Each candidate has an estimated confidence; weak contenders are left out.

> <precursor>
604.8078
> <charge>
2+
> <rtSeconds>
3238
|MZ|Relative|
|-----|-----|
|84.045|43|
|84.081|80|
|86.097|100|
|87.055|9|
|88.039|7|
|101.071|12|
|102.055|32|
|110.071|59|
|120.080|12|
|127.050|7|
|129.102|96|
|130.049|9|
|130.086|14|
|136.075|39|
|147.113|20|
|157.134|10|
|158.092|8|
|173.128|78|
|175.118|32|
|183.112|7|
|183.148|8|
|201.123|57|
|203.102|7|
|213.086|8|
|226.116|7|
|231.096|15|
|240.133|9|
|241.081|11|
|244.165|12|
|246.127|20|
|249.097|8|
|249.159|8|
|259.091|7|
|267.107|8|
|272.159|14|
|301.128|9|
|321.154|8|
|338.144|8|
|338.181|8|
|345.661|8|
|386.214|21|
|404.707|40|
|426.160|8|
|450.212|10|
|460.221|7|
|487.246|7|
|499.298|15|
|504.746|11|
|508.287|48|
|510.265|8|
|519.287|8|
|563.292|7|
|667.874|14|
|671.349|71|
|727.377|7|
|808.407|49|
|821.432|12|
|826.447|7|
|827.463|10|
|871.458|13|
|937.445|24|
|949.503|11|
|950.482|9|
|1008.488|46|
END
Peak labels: 175.118: y1+ +R, 338.181: y2+ +Y, 508.287: y4+ +GI, 671.349: y5+ +Y, 808.407: y6+ +H, 404.707: y6++, 937.445: y7+ +E, 1008.488: y8+ +A, 504.746: y8++, 201.123: b2+ +SL, 272.159: b3+ +A, 158.092: y1-NH3+, 321.154: y2-NH3+, 460.221: y7-H2O++, 183.112: b2-H2O+, 173.128: a2+, 244.165: a3+, 249.097: int(EH-H2O), 267.107: int(EH), 301.128: int(HY), 338.144: int(AEH), 84.045: imm. E-H2O, 86.097: imm. L/I, 102.055: imm. E, 110.071: imm. H, 136.075: imm. Y
Possible identities:
  SLAEHYGIYR	confident
Modified residues: none
Elemental formula: C55H81N15O16
Calculated monoisotopic mass: 1207.5986 Da
Matched intensity: 60%
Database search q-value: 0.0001
Measured neutral mass: 1207.601 Da

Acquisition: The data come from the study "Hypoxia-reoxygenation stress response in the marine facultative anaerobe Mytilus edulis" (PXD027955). The sample derives from Mytilus edulis. Recorded for this sample: material: digestive gland mitochondria; extract: phosphoprotein enrichment; treatment: hypoxia-reoxygenation (10 min anoxia, 15 min reoxygenation). Enzyme used for proteolysis: trypsin. Instrument = Q Exactive.